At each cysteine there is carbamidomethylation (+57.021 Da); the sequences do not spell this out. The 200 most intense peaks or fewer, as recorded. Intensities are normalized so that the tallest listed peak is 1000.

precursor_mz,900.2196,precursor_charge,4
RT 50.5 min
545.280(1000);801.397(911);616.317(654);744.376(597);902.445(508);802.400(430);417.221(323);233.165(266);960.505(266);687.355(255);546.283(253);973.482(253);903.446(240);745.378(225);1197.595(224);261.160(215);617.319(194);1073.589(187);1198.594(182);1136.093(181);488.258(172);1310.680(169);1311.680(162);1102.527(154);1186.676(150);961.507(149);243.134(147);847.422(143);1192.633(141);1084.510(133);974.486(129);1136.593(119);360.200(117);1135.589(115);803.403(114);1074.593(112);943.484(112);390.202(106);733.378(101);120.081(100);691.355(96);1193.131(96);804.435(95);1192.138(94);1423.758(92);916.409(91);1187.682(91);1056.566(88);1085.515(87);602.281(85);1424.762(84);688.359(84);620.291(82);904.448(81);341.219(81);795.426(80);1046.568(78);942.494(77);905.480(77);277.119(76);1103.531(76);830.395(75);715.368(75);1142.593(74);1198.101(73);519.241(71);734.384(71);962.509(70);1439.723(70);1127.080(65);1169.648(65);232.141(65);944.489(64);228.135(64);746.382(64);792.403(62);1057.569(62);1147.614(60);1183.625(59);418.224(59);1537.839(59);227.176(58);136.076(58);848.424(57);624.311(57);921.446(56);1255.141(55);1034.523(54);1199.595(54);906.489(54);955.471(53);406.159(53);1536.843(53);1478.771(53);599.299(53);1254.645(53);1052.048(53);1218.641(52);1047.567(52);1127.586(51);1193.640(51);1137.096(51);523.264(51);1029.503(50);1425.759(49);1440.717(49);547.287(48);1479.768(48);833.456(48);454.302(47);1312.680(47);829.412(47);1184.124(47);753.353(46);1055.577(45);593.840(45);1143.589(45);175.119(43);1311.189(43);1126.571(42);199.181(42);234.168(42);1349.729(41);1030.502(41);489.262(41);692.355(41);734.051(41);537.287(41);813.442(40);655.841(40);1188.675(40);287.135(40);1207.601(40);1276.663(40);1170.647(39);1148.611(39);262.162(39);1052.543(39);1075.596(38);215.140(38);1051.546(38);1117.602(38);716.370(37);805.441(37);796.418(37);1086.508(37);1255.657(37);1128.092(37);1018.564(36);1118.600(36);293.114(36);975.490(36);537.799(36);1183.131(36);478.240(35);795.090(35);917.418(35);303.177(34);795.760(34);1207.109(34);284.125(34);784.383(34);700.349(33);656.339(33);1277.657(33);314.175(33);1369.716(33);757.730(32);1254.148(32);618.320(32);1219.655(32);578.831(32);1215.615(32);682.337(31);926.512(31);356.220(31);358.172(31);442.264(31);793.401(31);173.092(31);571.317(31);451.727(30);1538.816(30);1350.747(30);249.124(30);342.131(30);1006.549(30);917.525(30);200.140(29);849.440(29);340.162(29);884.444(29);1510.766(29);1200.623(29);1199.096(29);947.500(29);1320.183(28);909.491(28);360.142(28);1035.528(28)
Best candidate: IFEETLNILIYETPRGPDPALLEATGGAAGAGGAGR
Confidence: very high, 99%
PTMs: none | Calculated mass: 3596.8475 Da | Bond coverage: 28 of 35 | From protein: BTB/POZ domain-containing adapter for CUL3-mediated RhoA degradation protein 1 (KCTD13, Q8WZ19) | Protein's organism: Homo sapiens | Order taken from the database: I1-F2, T13-D18, P19-A20
Matched peaks: 120.081 is immonium F, 136.076 is immonium Y, 173.092 is int(AT), 175.119 is y1, 199.181 is int(IL-CO), 200.140 is int(LN-CO), 215.140 is int(TL), 227.176 is int(IL), 228.135 is int(LN), 232.141 is y2, 233.165 is a2, 234.168 is a2 M+1, 243.134 is int(LE), 249.124 is int(FE-CO), 261.160 is b2, 262.162 is b2 M+1, 277.119 is int(FE), 284.125 is int(DPA), 287.135 is int(ATGG), 293.114 is int(YE), 303.177 is y3, 341.219 is int(LNI), 342.131 is int(EET-H2O), 356.220 is int(LLE), 360.142 is int(EET), 360.200 is y4, 390.202 is b3, 406.159 is int(FEE), 417.221 is y5, 418.224 is y5 M+1, 442.264 is int(TLNI), 451.727 is y12++, 454.302 is int(LNIL), 478.240 is y13-H2O++, 488.258 is y6, 489.262 is y6 M+1, 519.241 is b4, 523.264 is int(PRGPD), 545.280 is y7, 546.283 is y7 M+1, 547.287 is y7 M+2, 602.281 is b5-H2O, 616.317 is y8, 617.319 is y8 M+1, 618.320 is y8 M+2, 620.291 is b5, 655.841 is y16-H2O++, 656.339 is y16-H2O++ M+1, 687.355 is y9, 688.359 is y9 M+1, 715.368 is b6-H2O, 716.370 is b6-H2O M+1, 733.378 is b6, 734.384 is b6 M+1, 744.376 is y10, 745.378 is y10 M+1, 746.382 is y10 M+2, 801.397 is y11, 802.400 is y11 M+1, 803.403 is y11 M+2, 829.412 is b7-H2O, 830.395 is b7-NH3, 847.422 is b7, 848.424 is b7 M+1, 902.445 is y12, 903.446 is y12 M+1, 904.448 is y12 M+2, 942.494 is b8-H2O, 943.484 is b8-NH3, 944.489 is b8-NH3 M+1, 955.471 is y13-H2O, 960.505 is b8, 961.507 is b8 M+1, 962.509 is b8 M+2, 973.482 is y13, 974.486 is y13 M+1, 975.490 is y13 M+2, 1051.546 is b18++, 1052.048 is b18++ M+1, 1052.543 is b18++ M+2, 1055.577 is b9-H2O, 1056.566 is b9-NH3, 1057.569 is b9-NH3 M+1, 1073.589 is b9, 1074.593 is b9 M+1, 1075.596 is b9 M+2, 1084.510 is y14-H2O, 1085.515 is y14-H2O M+1, 1102.527 is y14, 1103.531 is y14 M+1, 1127.080 is b20-NH3++, 1127.586 is b20-NH3++ M+1, 1128.092 is b20-NH3++ M+2, 1135.589 is b20++, 1136.093 is b20++ M+1, 1136.593 is b20++ M+2, 1137.096 is b20++ M+3, 1169.648 is b10-NH3, 1170.647 is b10-NH3 M+1, 1183.131 is b21-H2O++, 1183.625 is b21-NH3++, 1184.124 is b21-NH3++ M+1, 1186.676 is b10, 1187.682 is b10 M+1, 1188.675 is b10 M+2, 1192.138 is b21++, 1192.633 is b21++ M+1, 1193.131 is b21++ M+2, 1193.640 is b21++ M+3, 1197.595 is y15-H2O, 1198.594 is y15-H2O M+1, 1199.595 is y15-H2O M+2, 1215.615 is y15, 1254.148 is y27-H2O++, 1254.645 is y27-H2O++ M+1, 1255.141 is y27-H2O++ M+2, 1310.680 is y16-H2O, 1311.680 is y16-H2O M+1, 1312.680 is y16-H2O M+2, 1349.729 is b11, 1478.771 is b12, 1479.768 is b12 M+1

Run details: Organism(s): Homo sapiens. Digest: trypsin. Note that fragmentation was by HCD.